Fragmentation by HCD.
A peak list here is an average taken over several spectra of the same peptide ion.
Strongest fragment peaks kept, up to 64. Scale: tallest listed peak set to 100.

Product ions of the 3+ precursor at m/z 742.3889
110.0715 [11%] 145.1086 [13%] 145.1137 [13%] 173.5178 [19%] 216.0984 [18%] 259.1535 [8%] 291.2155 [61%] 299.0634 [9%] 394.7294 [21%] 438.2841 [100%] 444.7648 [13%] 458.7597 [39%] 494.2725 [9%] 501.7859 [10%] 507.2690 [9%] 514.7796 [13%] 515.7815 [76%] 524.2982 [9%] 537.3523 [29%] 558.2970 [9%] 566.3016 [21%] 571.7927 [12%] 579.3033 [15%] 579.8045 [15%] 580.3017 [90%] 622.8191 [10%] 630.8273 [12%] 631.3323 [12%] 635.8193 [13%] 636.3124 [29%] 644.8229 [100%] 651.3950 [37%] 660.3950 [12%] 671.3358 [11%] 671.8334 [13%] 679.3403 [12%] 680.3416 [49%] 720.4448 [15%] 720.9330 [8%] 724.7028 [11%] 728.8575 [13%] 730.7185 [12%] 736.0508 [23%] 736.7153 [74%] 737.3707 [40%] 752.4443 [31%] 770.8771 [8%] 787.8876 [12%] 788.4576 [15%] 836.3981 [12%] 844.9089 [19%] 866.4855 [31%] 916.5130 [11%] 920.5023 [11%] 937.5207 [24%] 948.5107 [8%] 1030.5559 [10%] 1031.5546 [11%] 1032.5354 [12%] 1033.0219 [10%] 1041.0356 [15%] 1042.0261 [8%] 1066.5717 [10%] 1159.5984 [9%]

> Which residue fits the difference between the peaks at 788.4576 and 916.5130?
It works out to 128.0554, which fits glutamine (Q) (residue mass 128.0586).

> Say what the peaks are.
291.2155 y1+ +K(itraq4), 438.2841 y2+ +F, 537.3523 y3+ +V, 651.3950 y4+ +N, 752.4443 y5+ +T, 866.4855 y6+ +N, 937.5207 y7+ +A, 1066.5717 y8+ +E, 259.1535 b1+ +(itraq4)-N, 660.3950 b3+ +K(itraq4)E, 788.4576 b4+ +Q, 394.7294 b4++, 916.5130 b5+ +Q, 458.7597 b5++, 1030.5559 b6+ +N, 515.7815 b6++, 1159.5984 b7+ +E, 580.3017 b7++, 644.8229 b8++ +E, 680.3416 b9++ +A, 737.3707 b10++ +N, 787.8876 b11++ +T, 844.9089 b12++ +N, 920.5023 y7-NH3+, 507.2690 b6-NH3++, 571.7927 b7-NH3++, 635.8193 b8-H2O++, 636.3124 b8-NH3++, 671.3358 b9-H2O++, 671.8334 b9-NH3++, 728.8575 b10-NH3++, 836.3981 b12-NH3++, 736.7153 prec-NH3+++, 216.0984 internal NT, 145.1086 whole tag, 1031.5546 b6+ M+1

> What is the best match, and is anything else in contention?
(itraq4)-NK(itraq4)EQQNEEANTNVFK(itraq4)
Probability correct: 99%
Runners-up: none